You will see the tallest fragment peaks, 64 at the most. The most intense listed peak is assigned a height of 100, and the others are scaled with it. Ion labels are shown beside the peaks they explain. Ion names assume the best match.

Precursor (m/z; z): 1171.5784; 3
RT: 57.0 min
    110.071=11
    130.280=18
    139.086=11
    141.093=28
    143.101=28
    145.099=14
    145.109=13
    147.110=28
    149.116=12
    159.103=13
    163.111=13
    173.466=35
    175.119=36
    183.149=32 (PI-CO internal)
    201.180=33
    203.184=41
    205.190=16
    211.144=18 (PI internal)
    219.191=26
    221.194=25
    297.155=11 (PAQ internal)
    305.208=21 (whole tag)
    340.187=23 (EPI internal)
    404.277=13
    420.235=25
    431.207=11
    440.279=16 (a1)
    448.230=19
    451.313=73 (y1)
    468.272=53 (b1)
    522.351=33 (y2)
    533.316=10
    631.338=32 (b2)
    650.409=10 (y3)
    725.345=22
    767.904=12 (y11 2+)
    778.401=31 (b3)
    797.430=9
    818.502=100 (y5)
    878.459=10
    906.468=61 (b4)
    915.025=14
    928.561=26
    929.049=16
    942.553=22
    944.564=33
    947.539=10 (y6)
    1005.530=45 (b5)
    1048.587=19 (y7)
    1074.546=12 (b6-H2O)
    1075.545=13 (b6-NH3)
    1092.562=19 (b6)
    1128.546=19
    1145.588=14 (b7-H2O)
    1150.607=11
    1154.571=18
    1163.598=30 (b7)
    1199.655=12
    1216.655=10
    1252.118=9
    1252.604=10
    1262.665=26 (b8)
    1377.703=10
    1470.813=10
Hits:
1. [iTRAQ8plex]-YYFQVSAVNC[Carbamidomethyl]AGQGEPIEM[Oxidation]TEPAQAK[iTRAQ8plex]: 0.85
2. [iTRAQ8plex]-YYFQVSAVNC[Carbamidomethyl]AGQGEP[Oxidation]IEMTEPAQAK[iTRAQ8plex]: 0.15
The peaks do not settle the modification site.
Modifications: an iTRAQ 8-plex tag on the N-terminus, carbamidomethylation on C10, oxidation on M19 and an iTRAQ 8-plex tag on K26
Calculated monoisotopic mass: 3511.7213 Da
Mass error: -2.3 ppm
Explained intensity: 49%
Backbone bonds with an ion: 15 of 25
Specificity: one end was not made by the enzyme
Stretches of unproven order: N9-E15, P16-M19, P22-A23

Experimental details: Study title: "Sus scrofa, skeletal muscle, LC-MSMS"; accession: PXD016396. The sample comes from Sus scrofa domesticus. Muscle lysed in SDS/urea buffer with PMSF, reduced with TCEP, alkylated with iodoacetamide, trypsin digested, iTRAQ 8-plex labelled, pooled and fractionated; nano-LC-MS/MS on an Orbitrap instrument. Sample conditions: run type: fraction series; strain: Duroc x Landrace x Large White crossbred; material: longissimus dorsi skeletal muscle; multiplexed diets: control (1.31% lysine), lysine deficiency (0.83% lysine), lysine rescue, pooled reference; fraction: 14. The sample was digested using trypsin. Instrument = Orbitrap Fusion; fragmentation = HCD.